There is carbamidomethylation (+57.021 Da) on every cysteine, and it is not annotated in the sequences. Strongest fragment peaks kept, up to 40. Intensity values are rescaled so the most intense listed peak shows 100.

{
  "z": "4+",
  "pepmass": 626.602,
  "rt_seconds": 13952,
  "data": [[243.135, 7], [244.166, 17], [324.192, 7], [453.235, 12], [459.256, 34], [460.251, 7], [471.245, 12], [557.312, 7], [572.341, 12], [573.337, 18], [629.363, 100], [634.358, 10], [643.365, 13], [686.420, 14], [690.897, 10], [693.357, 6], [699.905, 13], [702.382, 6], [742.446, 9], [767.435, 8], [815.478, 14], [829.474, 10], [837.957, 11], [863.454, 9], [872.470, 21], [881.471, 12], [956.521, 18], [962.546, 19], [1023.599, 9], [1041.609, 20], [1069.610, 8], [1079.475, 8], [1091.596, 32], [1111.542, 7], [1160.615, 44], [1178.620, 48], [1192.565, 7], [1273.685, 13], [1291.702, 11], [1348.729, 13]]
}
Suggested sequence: EVIELPIKHPELFESLGISQPK 90%
Mods: none
Elemental formula: C116H187N27O34
Source protein: 26S protease regulatory subunit 8, putative (BN1205_073480, B9PKJ6)
Explained peaks: 629.363 is y6, 459.256 is y4, 872.470 is b15-18(2+), 1041.609 is b9-18, 244.166 is y2, 699.905 is b12(2+), 643.365 is b11(2+), 881.471 is b15(2+), 453.235 is b4-18, 572.341 is y5, 471.245 is b4, 837.957 is b14(2+), 690.897 is b12-18(2+), 634.358 is b11-18(2+), 829.474 is y8, 742.446 is y7, 243.135 is internal IE, 324.192 is b3-18

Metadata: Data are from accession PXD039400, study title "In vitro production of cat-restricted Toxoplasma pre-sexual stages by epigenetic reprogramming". The study's record names Homo sapiens and Toxoplasma gondii RH. Conditions of this sample: strain: RH AP2XII-1 mAID / AP2XI-2 mAID; material: infected human foreskin fibroblast cells; genotype: AP2XII-1 and AP2XI-2 conditional double knockdown (auxin-inducible degron); treatment: indole-3-acetic acid (AP2 depletion); time: 48 h; medium: DMEM with 10% fetal bovine serum. Proteolysis: trypsin. Mass spectrometer used: Q Exactive HF.